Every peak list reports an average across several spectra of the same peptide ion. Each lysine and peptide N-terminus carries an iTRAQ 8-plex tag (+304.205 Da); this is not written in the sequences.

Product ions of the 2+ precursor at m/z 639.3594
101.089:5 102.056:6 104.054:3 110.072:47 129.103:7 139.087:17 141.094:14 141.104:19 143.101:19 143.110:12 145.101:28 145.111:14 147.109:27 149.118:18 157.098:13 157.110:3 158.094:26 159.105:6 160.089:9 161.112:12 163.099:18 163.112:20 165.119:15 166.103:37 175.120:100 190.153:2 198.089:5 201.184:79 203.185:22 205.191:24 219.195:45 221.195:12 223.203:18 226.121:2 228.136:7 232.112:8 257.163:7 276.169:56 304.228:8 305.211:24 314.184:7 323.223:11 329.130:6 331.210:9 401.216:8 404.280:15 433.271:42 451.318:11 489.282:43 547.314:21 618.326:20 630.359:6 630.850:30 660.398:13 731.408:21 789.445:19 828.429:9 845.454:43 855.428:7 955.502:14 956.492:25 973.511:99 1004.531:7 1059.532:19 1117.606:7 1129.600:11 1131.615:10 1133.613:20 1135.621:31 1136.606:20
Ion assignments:
m/z 102.06: imm. E
m/z 157.11: y_1-H2O
m/z 158.09: y_1-NH3
m/z 175.12: y_1
m/z 257.16: y_2-NH3
m/z 305.21: intact tag
m/z 314.18: y_3-NH3
m/z 331.21: y_3
m/z 401.22: y_4-NH3
m/z 433.27: b_1
m/z 489.28: y_5
m/z 547.31: b_2
m/z 618.33: y_6
m/z 630.36: p-H2O²⁺
m/z 630.85: p-NH3²⁺
m/z 660.40: b_3
m/z 731.41: y_7
m/z 789.45: b_4
m/z 828.43: y_8-NH3
m/z 845.45: y_8
m/z 1004.53: b_7
Rank 1: QNLEASGVR - secure
Calculated monoisotopic mass: 1276.7042 Da | Intensity explained: 33% | Cleavages seen: 7 of 8

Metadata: Species of origin: Escherichia coli. Ion dissociation was performed by HCD.